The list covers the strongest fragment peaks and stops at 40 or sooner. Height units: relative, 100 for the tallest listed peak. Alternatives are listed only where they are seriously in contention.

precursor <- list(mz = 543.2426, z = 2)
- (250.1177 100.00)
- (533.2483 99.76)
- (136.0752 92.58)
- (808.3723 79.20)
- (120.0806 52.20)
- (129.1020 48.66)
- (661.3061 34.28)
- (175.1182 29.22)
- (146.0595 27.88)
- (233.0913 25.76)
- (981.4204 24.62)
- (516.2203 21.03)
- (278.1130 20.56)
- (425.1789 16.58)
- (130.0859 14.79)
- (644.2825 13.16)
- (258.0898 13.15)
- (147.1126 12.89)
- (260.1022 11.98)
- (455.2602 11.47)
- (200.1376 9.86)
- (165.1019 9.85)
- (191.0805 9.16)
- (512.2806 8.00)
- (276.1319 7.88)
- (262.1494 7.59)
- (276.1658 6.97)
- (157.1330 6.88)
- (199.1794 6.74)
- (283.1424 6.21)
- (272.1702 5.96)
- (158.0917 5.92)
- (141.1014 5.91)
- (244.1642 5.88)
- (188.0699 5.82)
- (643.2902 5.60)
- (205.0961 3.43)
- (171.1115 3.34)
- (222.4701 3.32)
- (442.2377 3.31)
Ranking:
1. NYFQPC[+57.0215]TR [very strong]
Modified residues: carbamidomethylation on C6
Elemental formula: C47H68N14O14S
Calculated mass: 1084.4760 Da
Precursor mass error: -4.9 ppm
Cleavages seen: 5 of 7
Organism: Mus musculus
Assigned peaks: {"120.0806": "imm F", "136.0752": "imm Y", "158.0917": "y(1)-NH3", "175.1182": "y(1)", "250.1177": "a(2)", "258.0898": "internal PC[+57.0215]", "260.1022": "b(2)-H2O", "276.1319": "internal FQ", "276.1658": "y(2)", "278.1130": "b(2)", "425.1789": "b(3)", "516.2203": "y(4)-NH3", "533.2483": "y(4)", "643.2902": "y(5)-H2O", "644.2825": "y(5)-NH3", "661.3061": "y(5)", "808.3723": "y(6)"}

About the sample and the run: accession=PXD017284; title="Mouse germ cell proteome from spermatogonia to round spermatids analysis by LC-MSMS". The material is from Mus musculus. Sample conditions: material: male germ cells; fraction: fraction 3. Cleaved with trypsin. How were the spectra acquired? On Q Exactive HF, using HCD.